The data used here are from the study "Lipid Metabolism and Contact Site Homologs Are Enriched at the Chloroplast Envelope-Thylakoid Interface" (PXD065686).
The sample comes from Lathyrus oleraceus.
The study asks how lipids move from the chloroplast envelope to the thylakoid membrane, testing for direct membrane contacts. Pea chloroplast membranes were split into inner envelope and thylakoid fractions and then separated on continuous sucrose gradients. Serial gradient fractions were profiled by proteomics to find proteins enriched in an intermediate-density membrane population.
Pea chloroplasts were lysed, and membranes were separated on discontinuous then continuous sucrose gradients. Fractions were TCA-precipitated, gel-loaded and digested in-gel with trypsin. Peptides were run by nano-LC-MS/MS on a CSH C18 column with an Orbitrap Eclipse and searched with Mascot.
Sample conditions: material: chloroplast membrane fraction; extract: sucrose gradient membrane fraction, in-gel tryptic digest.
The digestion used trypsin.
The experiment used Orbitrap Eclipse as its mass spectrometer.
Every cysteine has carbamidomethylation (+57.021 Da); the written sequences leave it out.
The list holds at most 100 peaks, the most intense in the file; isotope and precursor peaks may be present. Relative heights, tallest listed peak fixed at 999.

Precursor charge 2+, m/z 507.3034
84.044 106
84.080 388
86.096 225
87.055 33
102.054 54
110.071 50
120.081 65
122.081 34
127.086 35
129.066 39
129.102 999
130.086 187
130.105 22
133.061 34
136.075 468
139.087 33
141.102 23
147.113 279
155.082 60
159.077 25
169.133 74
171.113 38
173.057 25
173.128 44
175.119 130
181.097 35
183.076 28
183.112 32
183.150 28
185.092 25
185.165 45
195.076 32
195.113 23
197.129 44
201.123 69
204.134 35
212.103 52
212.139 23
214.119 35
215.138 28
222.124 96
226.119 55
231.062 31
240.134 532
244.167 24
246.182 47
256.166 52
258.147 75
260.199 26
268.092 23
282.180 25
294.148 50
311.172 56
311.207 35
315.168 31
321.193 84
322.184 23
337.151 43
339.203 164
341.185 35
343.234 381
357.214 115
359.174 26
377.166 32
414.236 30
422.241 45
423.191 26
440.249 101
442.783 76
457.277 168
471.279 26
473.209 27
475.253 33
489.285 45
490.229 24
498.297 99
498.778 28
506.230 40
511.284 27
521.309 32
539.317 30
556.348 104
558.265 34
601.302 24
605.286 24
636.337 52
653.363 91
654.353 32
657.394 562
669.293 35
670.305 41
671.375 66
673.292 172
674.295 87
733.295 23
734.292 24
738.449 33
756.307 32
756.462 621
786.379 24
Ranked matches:
1. EKVTVNPVK: confident
Elemental formula: C45H80N12O14
Calculated monoisotopic mass: 1012.5917 Da
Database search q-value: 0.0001
From protein: C-terminal processing peptidase (KIW84_063777, A0A9D4WAS5)
Residues: 308-316
Neutral mass: 1012.592 Da
Interpreted peaks: 129.102 y1-18, 756.462 y7, 657.394 y6, 240.134 b2-18, 84.080 Imm-K-17, 343.234 y3, 147.113 y1, 130.086 y1-17, 457.277 y4, 339.203 b3-18, 357.214 b3, 84.044 Imm-E-18, 556.348 y5, 440.249 b4-18, 498.297 parent-18^2, 653.363 b6-18, 442.783 y8^2, 258.147 b2, 169.133 internal PV-28, 201.123 internal VT, 671.375 b6, 311.172 internal VNP, 102.054 a1, 212.103 internal NP, 246.182 y2, 197.129 internal PV, 173.128 internal VT-28, 214.119 internal VN, 738.449 y7-18, 87.055 Imm-N, 183.112 internal VT-18, 654.353 b6-17, 315.168 internal TVN, 539.317 b5-18, 414.236 internal VTVN, 130.105 y1-18+i